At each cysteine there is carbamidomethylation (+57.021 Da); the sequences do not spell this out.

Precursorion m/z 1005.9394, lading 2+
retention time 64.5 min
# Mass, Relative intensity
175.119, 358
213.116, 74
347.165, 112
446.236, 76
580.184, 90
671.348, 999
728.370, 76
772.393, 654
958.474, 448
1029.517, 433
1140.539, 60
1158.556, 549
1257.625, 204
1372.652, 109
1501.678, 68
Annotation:
175.119  y1
347.165  y3
446.236  y4
671.348  y7
772.393  y8
958.474  y9
1029.517  y10
1140.539  y11-H2O
1158.556  y11
1257.625  y12
1372.652  y13
Potential peptides:
- SSYGDEDVEAWTPGAVGDR (very high)
PTMs: none
Chemical formula: C85H123N23O34
Intensity explained: 93%
Backbone bonds with an ion: 10 of 18
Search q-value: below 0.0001

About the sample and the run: The sample is from Microbacterium sp. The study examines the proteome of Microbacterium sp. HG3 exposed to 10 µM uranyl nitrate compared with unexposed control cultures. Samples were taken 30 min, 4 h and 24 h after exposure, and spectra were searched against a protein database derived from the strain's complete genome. Sample conditions: strain: HG3. The protein sample was treated with trypsin for digestion. Note that the instrument was Q Exactive HF.